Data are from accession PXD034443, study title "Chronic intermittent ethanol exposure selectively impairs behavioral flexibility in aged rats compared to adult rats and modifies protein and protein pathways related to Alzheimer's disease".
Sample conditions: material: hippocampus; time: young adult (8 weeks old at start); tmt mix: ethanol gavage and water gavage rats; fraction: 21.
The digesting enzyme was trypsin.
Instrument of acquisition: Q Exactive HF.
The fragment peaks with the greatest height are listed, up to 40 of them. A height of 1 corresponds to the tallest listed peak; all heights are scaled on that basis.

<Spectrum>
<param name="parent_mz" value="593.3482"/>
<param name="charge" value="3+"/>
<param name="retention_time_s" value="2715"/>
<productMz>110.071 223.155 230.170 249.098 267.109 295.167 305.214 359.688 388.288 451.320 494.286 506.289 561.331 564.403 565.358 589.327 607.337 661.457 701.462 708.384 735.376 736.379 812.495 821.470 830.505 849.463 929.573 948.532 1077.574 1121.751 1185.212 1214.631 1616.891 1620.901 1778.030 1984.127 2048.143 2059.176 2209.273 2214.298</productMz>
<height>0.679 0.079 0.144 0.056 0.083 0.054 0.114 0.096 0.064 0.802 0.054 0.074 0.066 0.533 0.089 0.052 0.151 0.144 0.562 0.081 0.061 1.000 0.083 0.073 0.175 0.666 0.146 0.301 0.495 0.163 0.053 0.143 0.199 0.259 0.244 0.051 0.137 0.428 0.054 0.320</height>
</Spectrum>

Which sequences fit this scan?
  [TMTpro]-SNTEIVEHIK[TMTpro] (99%)

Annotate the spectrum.
- 451.320: y1
- 564.403: y2
- 701.462: y3
- 830.505: y4
- 929.573: y5
- 506.289: b2
- 607.337: b3
- 736.379: b4
- 849.463: b5
- 948.532: b6
- 1077.574: b7
- 1214.631: b8
- 812.495: y4-H2O
- 589.327: b3-H2O
- 708.384: a4
- 821.470: a5
- 1778.030: precursor
- 249.098: int EH-H2O
- 267.109: int EH
- 110.071: immonium H
- 305.214: intact tag

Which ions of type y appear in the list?
y1, y2, y3, y4 and y5.

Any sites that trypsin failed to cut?
None were missed.

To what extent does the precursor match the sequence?
Computed m/z 593.3483, giving -0.2 ppm error.